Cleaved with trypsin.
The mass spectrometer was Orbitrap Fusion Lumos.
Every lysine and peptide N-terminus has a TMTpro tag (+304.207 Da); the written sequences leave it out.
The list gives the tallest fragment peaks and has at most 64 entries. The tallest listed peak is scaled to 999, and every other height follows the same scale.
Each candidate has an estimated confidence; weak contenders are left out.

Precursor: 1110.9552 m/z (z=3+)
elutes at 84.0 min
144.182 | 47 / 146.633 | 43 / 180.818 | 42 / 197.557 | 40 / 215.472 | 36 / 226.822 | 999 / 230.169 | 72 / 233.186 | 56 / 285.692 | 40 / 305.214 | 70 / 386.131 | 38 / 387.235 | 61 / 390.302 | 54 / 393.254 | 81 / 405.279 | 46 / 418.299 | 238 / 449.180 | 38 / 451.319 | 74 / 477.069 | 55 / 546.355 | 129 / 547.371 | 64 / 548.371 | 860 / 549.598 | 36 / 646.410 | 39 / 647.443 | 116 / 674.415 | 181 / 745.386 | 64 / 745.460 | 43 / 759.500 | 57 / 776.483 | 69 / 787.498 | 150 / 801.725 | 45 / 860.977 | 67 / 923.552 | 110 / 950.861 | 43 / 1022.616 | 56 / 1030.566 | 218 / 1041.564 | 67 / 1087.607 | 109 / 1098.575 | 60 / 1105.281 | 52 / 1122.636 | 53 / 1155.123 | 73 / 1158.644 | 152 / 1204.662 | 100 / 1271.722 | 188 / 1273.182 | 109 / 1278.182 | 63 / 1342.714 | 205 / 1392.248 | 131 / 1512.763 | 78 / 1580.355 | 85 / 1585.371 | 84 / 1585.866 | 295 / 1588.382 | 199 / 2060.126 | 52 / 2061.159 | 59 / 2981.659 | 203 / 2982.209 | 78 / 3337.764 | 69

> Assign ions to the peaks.
tag ion (305.214), a1 (390.302), b1 (418.299), y1 (451.319), b2 (546.355), y2 (548.371), a3 (646.410), y3 (647.443), b3 (674.415), a4 (759.500), y4 (776.483), b4 (787.498), y12++ (860.977), y5 (923.552), y6 (1022.616), y15++ (1030.566), b17++ (1041.564), b8 (1087.607), b18++ (1098.575), precursor-NH3+++ (1105.281), y17++ (1122.636), b19++ (1155.123), b9 (1158.644), b20++ (1204.662), b10 (1271.722), b21++ (1278.182), b22++ (1342.714), b23++ (1392.248), y15 (2060.126)

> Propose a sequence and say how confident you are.
  LQQLGGGEAIPLEGREENIVFEVPK (0.99)

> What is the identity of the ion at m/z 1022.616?
Ion: y6. m/z: 1022.616. Corresponds to the last 6 residues (VFEVPK), charge 1+.